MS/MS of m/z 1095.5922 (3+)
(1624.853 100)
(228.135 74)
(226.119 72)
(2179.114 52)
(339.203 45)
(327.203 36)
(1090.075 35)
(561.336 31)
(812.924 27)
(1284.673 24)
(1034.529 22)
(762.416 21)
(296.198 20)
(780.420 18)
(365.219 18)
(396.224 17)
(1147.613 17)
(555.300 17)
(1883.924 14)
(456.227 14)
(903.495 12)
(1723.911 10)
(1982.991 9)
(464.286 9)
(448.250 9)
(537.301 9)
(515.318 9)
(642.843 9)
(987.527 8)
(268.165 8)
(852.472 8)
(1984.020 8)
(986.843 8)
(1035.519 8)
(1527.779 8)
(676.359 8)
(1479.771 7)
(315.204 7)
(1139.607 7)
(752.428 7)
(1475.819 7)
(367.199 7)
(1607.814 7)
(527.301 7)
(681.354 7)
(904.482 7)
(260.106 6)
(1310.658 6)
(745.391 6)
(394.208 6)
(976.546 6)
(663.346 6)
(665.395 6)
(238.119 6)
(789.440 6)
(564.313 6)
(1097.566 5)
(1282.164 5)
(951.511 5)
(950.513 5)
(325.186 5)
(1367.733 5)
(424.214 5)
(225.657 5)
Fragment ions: internal PQ at 226.119, b2 at 228.135, internal VC[Carbamidomethyl] at 260.106, internal LGP at 268.165, internal VPV at 296.198, internal VPQ at 325.186, b3 at 327.203, internal PQL at 339.203, internal PQLG at 396.224, y4 at 448.250, internal PVVC[Carbamidomethyl] at 456.227, y5 at 561.336, y11(2+) at 642.843, b6 at 665.395, y6 at 676.359, y7 at 789.440, y15(2+) at 812.924, y8 at 903.495, y9 at 1034.529, y20(2+) at 1090.075, y21(2+) at 1139.607, y10 at 1147.613, y24(2+) at 1282.164, y11 at 1284.673, y25(2+) at 1310.658, y28(2+) at 1479.771, y14 at 1527.779, y15-NH3 at 1607.814, y15 at 1624.853, y16 at 1723.911, y17 at 1883.924, y18 at 1982.991, b20-NH3 at 1984.020, y20 at 2179.114
Candidates, best first:
#1 NIVPQLGPTSVPVVC[Carbamidomethyl]VPGSVHLMNLDLSSVR 99%
Theoretical neutral mass: 3283.7421 Da | Explained intensity: 75% | Bond coverage: 19 of 30 | Protein: Integral membrane protein (OGH68_11785, A0ABY6I791) | Location: 269-299 | Organism: Streptomyces peucetius | Measured neutral mass: 3283.755 Da | Order not fixed by the main ion series: N1-I2, P4-L6, P8-S10, P12-V13, G18-V20, S28-R31

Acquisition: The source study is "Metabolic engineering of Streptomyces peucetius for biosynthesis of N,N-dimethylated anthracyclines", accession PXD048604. Biological source: Streptomyces peucetius subsp. caesius. The enzyme used for digestion was trypsin. The instrument was Q Exactive HF, and the fragmentation method was HCD.